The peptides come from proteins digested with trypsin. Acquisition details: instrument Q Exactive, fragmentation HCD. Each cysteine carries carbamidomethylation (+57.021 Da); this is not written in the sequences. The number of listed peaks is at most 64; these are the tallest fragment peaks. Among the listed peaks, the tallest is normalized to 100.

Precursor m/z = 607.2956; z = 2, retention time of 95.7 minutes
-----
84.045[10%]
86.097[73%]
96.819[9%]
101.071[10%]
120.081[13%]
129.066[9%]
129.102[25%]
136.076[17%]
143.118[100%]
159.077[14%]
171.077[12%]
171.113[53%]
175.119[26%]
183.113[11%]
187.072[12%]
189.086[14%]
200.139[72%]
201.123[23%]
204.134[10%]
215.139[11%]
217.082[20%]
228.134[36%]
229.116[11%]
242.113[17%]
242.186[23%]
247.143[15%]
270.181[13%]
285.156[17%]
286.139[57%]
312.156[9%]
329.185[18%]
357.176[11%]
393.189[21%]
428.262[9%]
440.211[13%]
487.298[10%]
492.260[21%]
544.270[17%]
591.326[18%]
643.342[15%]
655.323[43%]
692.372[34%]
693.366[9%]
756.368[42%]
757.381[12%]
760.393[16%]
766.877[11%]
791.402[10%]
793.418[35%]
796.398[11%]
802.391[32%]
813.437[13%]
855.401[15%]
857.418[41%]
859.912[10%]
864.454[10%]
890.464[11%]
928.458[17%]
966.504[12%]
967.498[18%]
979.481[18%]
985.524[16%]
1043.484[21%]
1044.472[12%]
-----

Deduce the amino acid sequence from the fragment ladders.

The precursor ion at m/z 607.2956 carries charge 2+, so its neutral mass is 1212.577 Da.

Reading the y ions from the C-terminus, with water plus a proton (19.018) as the start:
y1 175.119: +156.101 = R
y3 393.189: +218.070 = a gap that fits A + M(+15.99), or M + S (order open)
y4 492.260: +99.071 = V
y5 655.323: +163.063 = Y
y6 756.368: +101.045 = T
y7 857.418: +101.050 = T
y8 928.458: +71.040 = A
y9 1043.484: +115.026 = D
MH+ exceeds the last y ion by 170.10, corresponding to a gap that fits A + V, or G + L/I (order open)

b ions, from the N-terminus, starting at a proton (1.007):
b2 171.113: +170.106 = a gap that fits A + V, or G + L/I (order open)
b3 286.139: +115.026 = D
b4 357.176: +71.037 = A

The steps fix (170.106 Da)DATTYV(218.070 Da)R, where a mass stands for residues that they leave open.

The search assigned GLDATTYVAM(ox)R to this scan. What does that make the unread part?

GL weighs 170.106, for the gap of 170.106.
AM(ox) weighs 218.073, for the gap of 218.070.
Whole peptide: calculated 1212.581 Da, measured 1212.577.

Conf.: high, 99%
Peaks accounted for:
  86.097 immonium L/I
  136.076 immonium Y
  143.118 a2
  159.077 int DA-CO
  171.113 b2
  175.119 y1
  187.072 int DA
  201.123 int LD-CO
  229.116 int LD
  286.139 b3
  357.176 b4
  393.189 y3
  428.262 y4-CH4SO
  440.211 b5-H2O
  492.260 y4
  591.326 y5-CH4SO
  655.323 y5
  692.372 y6-CH4SO
  756.368 y6
  793.418 y7-CH4SO
  857.418 y7
  864.454 y8-CH4SO
  928.458 y8
  979.481 y9-CH4SO
  1043.484 y9